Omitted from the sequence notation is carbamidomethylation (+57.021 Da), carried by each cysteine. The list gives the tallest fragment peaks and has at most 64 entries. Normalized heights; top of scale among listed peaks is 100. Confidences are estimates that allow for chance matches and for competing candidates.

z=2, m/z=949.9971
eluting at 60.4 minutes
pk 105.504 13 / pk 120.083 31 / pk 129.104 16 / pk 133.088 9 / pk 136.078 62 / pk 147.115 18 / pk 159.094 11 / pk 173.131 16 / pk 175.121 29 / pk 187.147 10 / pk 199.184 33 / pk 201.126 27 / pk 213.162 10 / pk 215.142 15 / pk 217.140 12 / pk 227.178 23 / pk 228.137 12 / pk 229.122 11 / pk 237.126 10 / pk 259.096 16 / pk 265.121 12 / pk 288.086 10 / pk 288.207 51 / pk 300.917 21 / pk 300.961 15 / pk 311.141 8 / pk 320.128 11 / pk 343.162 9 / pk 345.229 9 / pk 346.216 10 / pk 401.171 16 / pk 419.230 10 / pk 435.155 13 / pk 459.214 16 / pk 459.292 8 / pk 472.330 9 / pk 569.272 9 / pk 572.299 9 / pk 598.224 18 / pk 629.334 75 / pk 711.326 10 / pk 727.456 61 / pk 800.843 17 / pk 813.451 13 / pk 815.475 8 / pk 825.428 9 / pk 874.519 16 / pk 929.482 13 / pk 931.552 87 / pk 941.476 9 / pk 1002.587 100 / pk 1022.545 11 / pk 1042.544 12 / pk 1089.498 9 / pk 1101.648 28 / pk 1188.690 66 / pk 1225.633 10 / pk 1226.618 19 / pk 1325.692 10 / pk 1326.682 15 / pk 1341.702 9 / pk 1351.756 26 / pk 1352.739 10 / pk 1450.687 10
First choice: IDGDFYSVAGFPVSVVAR
Confidence: very high
Modified residues: none | Chemical formula: C88H131N21O26 | Monoisotopic mass: 1897.9574 Da | Bond coverage: 11 of 17 | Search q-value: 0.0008 | Neutral mass: 1897.980 Da
Annotated peaks: 1002.587 y10 | 931.552 y9 | 1188.690 y12 | 136.078 imm Y | 727.456 y7 | 120.083 imm F | 175.121 y1 | 1101.648 y11 | 201.126 a2 | 1351.756 y13 | 401.171 b4 | 874.519 y8 | 435.155 int. DGDF | 228.137 int. VAG | 320.128 int. GDF | 229.122 b2 | 288.086 int. DGD | 345.229 y3 | 311.141 int. FY

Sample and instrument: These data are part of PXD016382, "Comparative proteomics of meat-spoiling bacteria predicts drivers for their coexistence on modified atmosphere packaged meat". The sample: material: bacterial cells; medium: meat simulation medium; time: exponential growth phase. Digestion of the proteins employed trypsin. Fragment spectra were generated by HCD and measured on Q Exactive HF-X.